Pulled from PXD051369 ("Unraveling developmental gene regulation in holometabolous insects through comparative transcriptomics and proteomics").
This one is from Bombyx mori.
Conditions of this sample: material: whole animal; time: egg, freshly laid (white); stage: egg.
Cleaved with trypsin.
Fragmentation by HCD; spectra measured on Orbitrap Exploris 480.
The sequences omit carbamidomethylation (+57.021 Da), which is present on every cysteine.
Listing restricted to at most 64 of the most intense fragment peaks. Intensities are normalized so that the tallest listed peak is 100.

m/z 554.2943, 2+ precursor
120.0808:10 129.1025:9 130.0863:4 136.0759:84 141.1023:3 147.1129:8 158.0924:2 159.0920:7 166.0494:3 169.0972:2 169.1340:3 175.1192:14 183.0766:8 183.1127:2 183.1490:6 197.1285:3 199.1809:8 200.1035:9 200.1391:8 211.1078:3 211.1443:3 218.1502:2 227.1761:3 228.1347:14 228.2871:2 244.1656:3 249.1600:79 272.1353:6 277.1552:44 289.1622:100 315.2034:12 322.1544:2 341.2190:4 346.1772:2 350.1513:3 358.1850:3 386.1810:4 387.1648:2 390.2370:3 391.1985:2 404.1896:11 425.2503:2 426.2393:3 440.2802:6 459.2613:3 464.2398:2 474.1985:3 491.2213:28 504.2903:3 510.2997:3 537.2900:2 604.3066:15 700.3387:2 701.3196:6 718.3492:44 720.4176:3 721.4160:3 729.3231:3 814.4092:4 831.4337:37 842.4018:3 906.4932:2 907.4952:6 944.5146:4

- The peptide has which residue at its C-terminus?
  Arginine, symbol R.

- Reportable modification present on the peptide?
  Yes. To report: deamidation on N7.

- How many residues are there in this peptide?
  The peptide has 9 residues.

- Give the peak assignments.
  y1 (175.1192); y2 (289.1622); y3 (404.1896); y4 (491.2213); y5 (604.3066); y6 (718.3492); y7 (831.4337); y8 (944.5146); b2 (277.1552); b3 (390.2370); y1-NH3 (158.0924); y2-NH3 (272.1353); y3-H2O (386.1810); y3-NH3 (387.1648); y4-NH3 (474.1985); y6-H2O (700.3387); y6-NH3 (701.3196); y7-NH3 (814.4092); a2 (249.1600); internal-LI-CO (199.1809); internal-IN-CO (200.1391); internal-LI (227.1761); internal-IN (228.1347); internal-LIN (341.2190); Imm-Y (136.0759)

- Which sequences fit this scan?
  YLINISN(+0.98)NR [confident, 99%]